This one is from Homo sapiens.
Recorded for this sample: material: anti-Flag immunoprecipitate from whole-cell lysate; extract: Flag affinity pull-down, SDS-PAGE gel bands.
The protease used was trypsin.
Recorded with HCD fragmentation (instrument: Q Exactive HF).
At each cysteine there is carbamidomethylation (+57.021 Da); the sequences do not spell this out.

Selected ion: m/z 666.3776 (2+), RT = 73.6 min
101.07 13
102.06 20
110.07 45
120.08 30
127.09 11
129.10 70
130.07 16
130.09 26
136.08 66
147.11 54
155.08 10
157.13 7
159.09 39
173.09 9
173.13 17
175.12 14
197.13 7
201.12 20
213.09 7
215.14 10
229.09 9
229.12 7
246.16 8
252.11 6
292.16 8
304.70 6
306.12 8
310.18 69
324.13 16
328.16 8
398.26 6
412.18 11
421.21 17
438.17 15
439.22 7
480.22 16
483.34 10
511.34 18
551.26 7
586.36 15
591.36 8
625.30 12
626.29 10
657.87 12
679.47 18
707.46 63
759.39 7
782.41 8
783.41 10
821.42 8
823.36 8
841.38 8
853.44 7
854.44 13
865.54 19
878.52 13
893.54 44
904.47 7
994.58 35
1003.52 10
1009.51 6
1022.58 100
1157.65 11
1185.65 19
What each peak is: 147.11 is y1 +K | 310.18 is y2 +Y | 439.22 is y3 +E | 625.30 is y4 +W | 821.42 is y6 +PV | 398.26 is b3 +RLQ | 511.34 is b4 +L | 304.70 is b5(2+) +P | 707.46 is b6 +V | 893.54 is b7 +W | 1022.58 is b8 +E | 1185.65 is b9 +Y | 129.10 is y1-H2O | 130.09 is y1-NH3 | 292.16 is y2-H2O | 421.21 is y3-H2O | 1157.65 is y9-H2O | 591.36 is b5-NH3 | 483.34 is a4 | 679.47 is a6 | 865.54 is a7 | 994.58 is a8 | 657.87 is p-NH3(2+) | 197.13 is internal-PV | 101.07 is imm. Q | 102.06 is imm. E | 136.08 is imm. Y | 159.09 is imm. W
Peptide: RLQLPVWEYK (confidence 99%)
Formula: C64H98N16O15
Calculated monoisotopic mass: 1330.7398 Da
Intensity explained: 65%
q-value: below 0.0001
Protein: ATP-dependent RNA helicase DHX15 (DHX15, O43143)